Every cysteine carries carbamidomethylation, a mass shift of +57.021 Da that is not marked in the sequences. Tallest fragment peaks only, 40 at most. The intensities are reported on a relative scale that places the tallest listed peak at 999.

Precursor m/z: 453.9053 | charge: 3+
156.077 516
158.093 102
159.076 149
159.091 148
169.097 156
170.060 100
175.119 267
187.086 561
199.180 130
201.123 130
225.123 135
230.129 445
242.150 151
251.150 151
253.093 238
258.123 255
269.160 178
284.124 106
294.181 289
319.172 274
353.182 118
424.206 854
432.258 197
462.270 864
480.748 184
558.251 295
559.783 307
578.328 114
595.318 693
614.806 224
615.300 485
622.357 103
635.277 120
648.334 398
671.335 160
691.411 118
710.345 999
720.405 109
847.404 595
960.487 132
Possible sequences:
#1 IQSALHDYLSGR, 99%
Cleavages seen: 8 of 11; Source protein: 2`,3`-cyclic-nucleotide 2`-phosphodiesterase, putative (SPO3542, Q5LMM1); Position in protein: 552-563; Taxon: Ruegeria pomeroyi; Order not shown by the fragments: I1-Q2, S3-A4, S10-G11
Fragment matches: 158.093: y1-17 | 159.076: internal-SA | 175.119: y1 | 201.123: internal-LS | 225.123: b2-17 | 242.150: b2 | 251.150: internal-LH | 253.093: internal-HD | 319.172: y3 | 424.206: y7^2+ | 432.258: y4 | 480.748: y8^2+ | 559.783: y10^2+ | 595.318: y5 | 614.806: y11-18^2+ | 615.300: y11-17^2+ | 710.345: y6 | 847.404: y7 | 960.487: y8

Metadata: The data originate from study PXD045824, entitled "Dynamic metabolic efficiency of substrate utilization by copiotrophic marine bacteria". The study covers Alteromonas macleodii and Ruegeria pomeroyi DSS-3. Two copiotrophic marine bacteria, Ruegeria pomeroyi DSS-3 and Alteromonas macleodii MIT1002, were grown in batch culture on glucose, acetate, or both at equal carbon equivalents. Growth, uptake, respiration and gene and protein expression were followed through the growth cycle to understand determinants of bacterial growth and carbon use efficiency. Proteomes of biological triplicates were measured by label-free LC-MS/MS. The sample was digested using trypsin. Instrument used: Orbitrap Fusion.